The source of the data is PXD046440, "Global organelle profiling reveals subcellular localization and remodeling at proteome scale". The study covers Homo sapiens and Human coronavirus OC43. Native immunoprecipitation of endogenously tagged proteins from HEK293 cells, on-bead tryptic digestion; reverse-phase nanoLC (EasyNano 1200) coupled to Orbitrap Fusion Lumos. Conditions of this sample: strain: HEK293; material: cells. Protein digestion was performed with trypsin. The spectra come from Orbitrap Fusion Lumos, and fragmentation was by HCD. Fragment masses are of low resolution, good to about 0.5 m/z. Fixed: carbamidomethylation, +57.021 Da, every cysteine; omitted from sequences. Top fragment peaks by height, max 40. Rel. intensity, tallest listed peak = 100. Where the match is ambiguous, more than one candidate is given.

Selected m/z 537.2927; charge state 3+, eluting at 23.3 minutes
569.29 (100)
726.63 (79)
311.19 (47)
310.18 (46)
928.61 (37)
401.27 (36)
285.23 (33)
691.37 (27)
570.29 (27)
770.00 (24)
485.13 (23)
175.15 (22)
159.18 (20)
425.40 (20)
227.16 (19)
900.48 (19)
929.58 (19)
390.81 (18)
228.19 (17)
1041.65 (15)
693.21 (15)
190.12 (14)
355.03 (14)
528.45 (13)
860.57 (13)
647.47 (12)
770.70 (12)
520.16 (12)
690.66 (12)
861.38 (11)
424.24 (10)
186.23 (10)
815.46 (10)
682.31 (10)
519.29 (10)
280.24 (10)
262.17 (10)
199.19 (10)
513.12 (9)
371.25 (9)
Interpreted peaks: 175.15 is y1 +R, 401.27 is y3 +PE, 569.29 is y5 +PA, 285.23 is y5²⁺, 519.29 is y10²⁺, 647.47 is y12²⁺ +TR, 691.37 is y13²⁺ +S, 726.63 is y14²⁺ +A, 770.00 is y15²⁺ +S, 159.18 is b2 +AS, 815.46 is b9, 928.61 is b10 +L, 1041.65 is b11 +L, 570.29 is y5 iso1, 929.58 is b10 iso1
Best candidate: ASASTRPGSLLPAPER, confident
Modified residues: none; Calculated monoisotopic mass: 1608.8584 Da; Bond coverage: 10 of 15; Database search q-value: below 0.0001